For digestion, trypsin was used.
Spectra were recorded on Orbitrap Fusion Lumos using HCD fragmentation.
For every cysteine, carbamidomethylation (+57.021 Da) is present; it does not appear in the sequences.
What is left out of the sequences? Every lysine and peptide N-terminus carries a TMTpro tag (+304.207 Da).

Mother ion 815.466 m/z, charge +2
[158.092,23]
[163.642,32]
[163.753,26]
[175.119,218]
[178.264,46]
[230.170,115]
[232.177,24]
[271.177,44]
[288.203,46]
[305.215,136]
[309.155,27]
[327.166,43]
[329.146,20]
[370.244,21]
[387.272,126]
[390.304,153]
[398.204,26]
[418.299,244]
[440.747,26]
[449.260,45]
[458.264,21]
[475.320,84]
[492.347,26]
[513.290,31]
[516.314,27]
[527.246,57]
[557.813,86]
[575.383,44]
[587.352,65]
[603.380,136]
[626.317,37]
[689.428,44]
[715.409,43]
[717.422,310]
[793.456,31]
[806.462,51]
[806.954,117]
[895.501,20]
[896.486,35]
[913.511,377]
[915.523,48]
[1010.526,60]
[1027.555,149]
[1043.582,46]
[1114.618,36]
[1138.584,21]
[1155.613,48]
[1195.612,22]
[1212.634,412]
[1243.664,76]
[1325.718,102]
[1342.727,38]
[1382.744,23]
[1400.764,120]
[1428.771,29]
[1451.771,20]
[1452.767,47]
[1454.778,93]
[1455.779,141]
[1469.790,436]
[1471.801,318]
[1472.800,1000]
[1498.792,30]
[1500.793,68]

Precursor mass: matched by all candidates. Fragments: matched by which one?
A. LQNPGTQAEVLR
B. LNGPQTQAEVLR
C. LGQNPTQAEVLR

The answer is C.

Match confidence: secure
Ions assigned:
ion	m/z
y1	175.119
y2	288.203
y3	387.272
y4	516.314
y5	587.352
y6	715.409
y8	913.511
y9	1027.555
y10	1155.613
y11	1212.634
b1	418.299
b2	475.320
b3	603.380
b4	717.422
b6	915.523
b7	1043.582
b8	1114.618
b9	1243.664
b10	1342.727
y1-NH3	158.092
y2-NH3	271.177
y3-NH3	370.244
y8-H2O	895.501
y8-NH3	896.486
y9-NH3	1010.526
y10-NH3	1138.584
y11-NH3	1195.612
a1	390.304
a3	575.383
a4	689.428
prec-H2O++	806.462
prec-NH3++	806.954
int PTQ-H2O	309.155
int PTQ	327.166
int QAE	329.146
int PTQA	398.204
int PTQAE	527.246
int PTQAEV	626.317
intact tag	305.215